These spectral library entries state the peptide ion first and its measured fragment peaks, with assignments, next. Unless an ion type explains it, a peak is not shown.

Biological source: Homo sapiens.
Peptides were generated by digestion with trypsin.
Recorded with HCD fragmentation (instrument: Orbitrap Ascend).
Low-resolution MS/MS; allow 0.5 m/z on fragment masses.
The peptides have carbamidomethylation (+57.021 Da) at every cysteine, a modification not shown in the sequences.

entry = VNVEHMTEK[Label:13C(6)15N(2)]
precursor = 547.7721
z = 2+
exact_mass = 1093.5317
      m/z abundance     label
=============================
   137.12      1.00     y1-18
   539.01      0.78 parent-18(2+)
   782.44      0.62        y6
   653.38      0.61        y5
   498.30      0.56    y8(2+)
   881.50      0.55        y7
   214.07      0.43        b2
   155.12      0.34        y1
   995.62      0.25        y8
   940.59      0.23        b8
   516.19      0.21        y4
   385.35      0.17        y3
   267.13      0.14     y2-17
   682.43      0.14        a6
   912.49      0.14        a8
Match confidence: confident, 99%

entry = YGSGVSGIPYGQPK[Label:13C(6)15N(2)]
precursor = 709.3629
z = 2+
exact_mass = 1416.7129
      m/z abundance     label
=============================
   697.46      1.00        y6
   954.61      0.67        y9
   446.21      0.29     b5-18
   867.55      0.28        y8
   252.22      0.25        y2
   436.18      0.18        a5
   221.05      0.13        b2
   437.31      0.13        y4
   680.49      0.11     y6-17
   155.18      0.09        y1
   693.42      0.09        a8
Match confidence: confident, 99%

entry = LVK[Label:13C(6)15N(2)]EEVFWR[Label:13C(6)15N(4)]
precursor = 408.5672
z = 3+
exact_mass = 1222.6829
      m/z abundance     label
=============================
   518.29      1.00        y3
   875.50      0.72        y6
   371.19      0.68        y2
   185.12      0.61        y1
   746.47      0.36        y5
   617.36      0.35        y4
   353.16      0.24     y2-18
   506.13      0.24    y7(2+)
   607.43      0.20        b5
   175.15      0.18    b3(2+)
   167.14      0.16     y1-18
   500.25      0.14     y3-18
   478.31      0.12        b4
   519.22      0.12   y3 iso1
   728.44      0.11     y5-18
Match confidence: confident, 99%

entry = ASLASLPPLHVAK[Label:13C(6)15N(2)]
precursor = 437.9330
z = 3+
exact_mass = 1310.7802
      m/z abundance     label
=============================
   769.56      1.00        y7
   385.23      0.78    y7(2+)
   672.48      0.41        y6
   254.13      0.30     b3-18
   445.27      0.15     y4-17
   272.18      0.14        b3
   137.11      0.10     y1-18
   462.26      0.10        y4
   336.68      0.10    y6(2+)
   159.07      0.09        b2
   226.11      0.08        y2
   131.11      0.08        a2
   155.05      0.08        y1
   308.13      0.07     y3-17
   325.25      0.07        y3
   575.40      0.07        y5
   770.59      0.06   y7 iso1
   673.53      0.05   y6 iso1
Match confidence: confident, 99%

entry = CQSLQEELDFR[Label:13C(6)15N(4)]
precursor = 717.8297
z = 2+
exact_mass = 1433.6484
      m/z abundance     label
=============================
  1146.52      1.00        y9
   332.14      0.89        y2
   946.53      0.49        y7
  1059.64      0.38        y8
   818.55      0.34        y6
   185.04      0.29        y1
   708.99      0.27 parent-18(2+)
   358.04      0.25     b3-18
Match confidence: confident, 99%